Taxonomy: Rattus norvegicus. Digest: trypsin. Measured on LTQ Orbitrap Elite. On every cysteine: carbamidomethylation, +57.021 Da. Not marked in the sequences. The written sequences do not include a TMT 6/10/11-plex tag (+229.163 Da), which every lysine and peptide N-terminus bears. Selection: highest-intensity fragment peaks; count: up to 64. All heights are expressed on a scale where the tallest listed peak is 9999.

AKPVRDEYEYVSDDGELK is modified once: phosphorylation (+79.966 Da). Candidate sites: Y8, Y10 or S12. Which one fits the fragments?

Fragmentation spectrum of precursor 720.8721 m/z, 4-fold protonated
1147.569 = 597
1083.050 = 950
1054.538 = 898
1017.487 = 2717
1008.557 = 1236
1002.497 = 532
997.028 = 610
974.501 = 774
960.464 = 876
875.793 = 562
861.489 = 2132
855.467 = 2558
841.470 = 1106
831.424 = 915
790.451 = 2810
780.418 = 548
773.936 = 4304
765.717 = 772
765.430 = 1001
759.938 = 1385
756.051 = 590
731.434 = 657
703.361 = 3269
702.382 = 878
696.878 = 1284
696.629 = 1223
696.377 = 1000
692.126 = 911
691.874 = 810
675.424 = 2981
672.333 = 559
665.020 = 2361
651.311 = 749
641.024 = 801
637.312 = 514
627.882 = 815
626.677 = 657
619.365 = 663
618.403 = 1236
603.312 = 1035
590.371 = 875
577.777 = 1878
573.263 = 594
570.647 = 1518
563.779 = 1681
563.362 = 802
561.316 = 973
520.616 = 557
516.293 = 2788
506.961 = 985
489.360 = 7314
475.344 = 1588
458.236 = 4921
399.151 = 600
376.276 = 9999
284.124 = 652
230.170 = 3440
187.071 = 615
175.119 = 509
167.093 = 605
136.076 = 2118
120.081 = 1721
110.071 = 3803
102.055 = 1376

b10+++ at 570.647 and b10++ at 855.467 can be explained by S12 but not by Y10. The ions b9+++ at 516.293, b9++ at 773.936 and b10++ at 855.467 fit S12 and not Y8. The modification is assigned to S12: AKPVRDEYEYVS[Phospho]DDGELK.

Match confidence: 99%
Assigned peaks:
E immonium 102.055
Y immonium 136.076
int GE 187.071
whole tag 230.170
y1+ 376.276
y2+ 489.360
b9+++ 516.293
b6++ 563.362
b10+++ 570.647
y3+ 618.403
b7-NH3++ 619.365
b7++ 627.882
y4+ 675.424
parent-H3PO4++++ 696.377
parent-H3PO4++++ M+1 696.629
parent-H3PO4++++ M+2 696.878
b9-NH3++ 765.430
b9++ 773.936
y5+ 790.451
b10++ 855.467
y7-H3PO4+ 974.501
b13-H3PO4++ 997.028
b14-H3PO4++ 1054.538
b15-H3PO4++ 1083.050
b16-H3PO4++ 1147.569